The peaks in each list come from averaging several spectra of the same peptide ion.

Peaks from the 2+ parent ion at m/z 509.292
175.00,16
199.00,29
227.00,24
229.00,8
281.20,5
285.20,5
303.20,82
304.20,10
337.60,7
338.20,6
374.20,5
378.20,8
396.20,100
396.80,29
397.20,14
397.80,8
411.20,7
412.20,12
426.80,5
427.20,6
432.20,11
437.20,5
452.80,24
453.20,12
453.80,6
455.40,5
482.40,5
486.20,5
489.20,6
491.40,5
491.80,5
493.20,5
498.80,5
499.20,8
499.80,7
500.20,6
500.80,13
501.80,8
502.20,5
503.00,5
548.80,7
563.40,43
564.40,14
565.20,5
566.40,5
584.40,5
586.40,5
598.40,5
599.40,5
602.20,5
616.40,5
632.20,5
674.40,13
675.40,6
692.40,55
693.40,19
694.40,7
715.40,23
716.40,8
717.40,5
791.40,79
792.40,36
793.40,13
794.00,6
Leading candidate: LLVEMEKR
Conf.: 99%
Mods: none; Chemical formula: C44H80N12O13S; Calculated mass: 1016.5689 Da; Share of listed intensity explained: 65%; Residues the ladder does not order: none
Matched peaks: 175.00 [y1]; 199.00 [a2]; 227.00 [b2]; 285.20 [y2-18]; 303.20 [y2]; 396.20 [y6^2]; 432.20 [y3]; 437.20 [b4-18]; 452.80 [y7^2]; 455.40 [b4]; 563.40 [y4]; 564.40 [y4+i]; 586.40 [b5]; 674.40 [y5-18]; 692.40 [y5]; 693.40 [y5+i]; 715.40 [b6]; 716.40 [b6+i]; 791.40 [y6]; 792.40 [y6+i]

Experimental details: Organism of origin: Danio rerio. The fragments were produced by CID. Low-resolution MS/MS; allow 0.5 m/z on fragment masses.